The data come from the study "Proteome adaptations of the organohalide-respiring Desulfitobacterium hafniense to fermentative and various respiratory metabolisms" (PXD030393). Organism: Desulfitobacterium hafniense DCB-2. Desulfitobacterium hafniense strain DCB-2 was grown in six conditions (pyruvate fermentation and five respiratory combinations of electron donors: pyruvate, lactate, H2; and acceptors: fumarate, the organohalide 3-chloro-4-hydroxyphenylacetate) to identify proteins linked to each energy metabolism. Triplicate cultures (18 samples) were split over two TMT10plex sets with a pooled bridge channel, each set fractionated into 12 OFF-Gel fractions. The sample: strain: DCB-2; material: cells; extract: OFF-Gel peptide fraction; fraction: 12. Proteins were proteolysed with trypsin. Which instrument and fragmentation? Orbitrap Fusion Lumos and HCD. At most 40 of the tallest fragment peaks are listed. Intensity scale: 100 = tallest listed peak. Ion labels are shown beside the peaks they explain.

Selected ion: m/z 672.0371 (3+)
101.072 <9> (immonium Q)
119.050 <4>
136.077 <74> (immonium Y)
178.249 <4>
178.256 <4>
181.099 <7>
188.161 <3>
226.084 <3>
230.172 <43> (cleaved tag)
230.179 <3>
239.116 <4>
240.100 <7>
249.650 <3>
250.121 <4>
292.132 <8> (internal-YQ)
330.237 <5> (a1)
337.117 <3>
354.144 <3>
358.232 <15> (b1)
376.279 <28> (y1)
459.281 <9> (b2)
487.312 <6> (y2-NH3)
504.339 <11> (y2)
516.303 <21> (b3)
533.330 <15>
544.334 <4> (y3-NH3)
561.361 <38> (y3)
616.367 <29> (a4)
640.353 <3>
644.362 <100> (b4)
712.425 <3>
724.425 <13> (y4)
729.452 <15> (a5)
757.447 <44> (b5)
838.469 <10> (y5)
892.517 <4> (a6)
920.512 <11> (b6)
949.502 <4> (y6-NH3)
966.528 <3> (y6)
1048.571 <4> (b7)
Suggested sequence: (tmt)-QTGQIYQQNYGQK(tmt) (confidence 99%)
Modifications: a TMT 6/10/11-plex tag on the N-terminus and a TMT 6/10/11-plex tag on K13; Chemical formula: C83[13C]8H142N22[15N]2O27; Monoisotopic mass: 2013.0685 Da; Mass error: +10.4 ppm; Explained intensity: 87%; Bond coverage: 12 of 12; Taxon: Desulfitobacterium hafniense; Measured neutral mass: 2013.089 Da; Residues the ladder does not order: none